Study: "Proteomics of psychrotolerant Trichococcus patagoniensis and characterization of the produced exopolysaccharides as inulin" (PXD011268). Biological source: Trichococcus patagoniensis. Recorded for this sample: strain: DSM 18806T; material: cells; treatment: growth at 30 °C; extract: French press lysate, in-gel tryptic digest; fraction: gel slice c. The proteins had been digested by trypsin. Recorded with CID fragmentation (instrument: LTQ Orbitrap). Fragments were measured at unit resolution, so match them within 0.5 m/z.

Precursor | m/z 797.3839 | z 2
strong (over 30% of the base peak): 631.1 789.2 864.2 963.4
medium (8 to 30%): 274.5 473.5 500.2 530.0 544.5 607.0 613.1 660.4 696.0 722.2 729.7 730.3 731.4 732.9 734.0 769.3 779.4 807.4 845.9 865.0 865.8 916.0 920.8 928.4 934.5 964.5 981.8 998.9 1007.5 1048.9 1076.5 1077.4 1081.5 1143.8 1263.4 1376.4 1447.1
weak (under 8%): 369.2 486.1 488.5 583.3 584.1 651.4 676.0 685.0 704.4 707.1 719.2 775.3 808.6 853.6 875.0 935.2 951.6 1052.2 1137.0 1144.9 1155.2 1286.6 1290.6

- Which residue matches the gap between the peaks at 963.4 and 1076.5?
  It works out to 113.1, which fits leucine or isoleucine (L/I) (residue mass 113.1).

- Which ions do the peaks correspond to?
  [(500.2, "b5-18"), (613.1, "b6-18"), (631.1, "b6"), (660.4, "y6"), (730.3, "b7"), (769.3, "b8-18"), (789.2, "precursor-17^2"), (807.4, "y7"), (864.2, "y8"), (934.5, "b9"), (963.4, "y9"), (964.5, "y9 isotope"), (1076.5, "y10"), (1077.4, "y10 isotope"), (1263.4, "b12"), (1376.4, "b13")]

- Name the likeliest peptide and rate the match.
  DESGEIVGFDVDLAK (0.99)

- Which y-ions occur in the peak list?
  y6, y7, y8, y9 and y10.

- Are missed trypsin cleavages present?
  It has none.

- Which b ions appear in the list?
  b6, b7, b9, b12 and b13.

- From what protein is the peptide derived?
  Amino acid ABC transporter substrate-binding protein (PAAT family) (C8U37_101157, A0A2T5IR72), residues 55 to 69.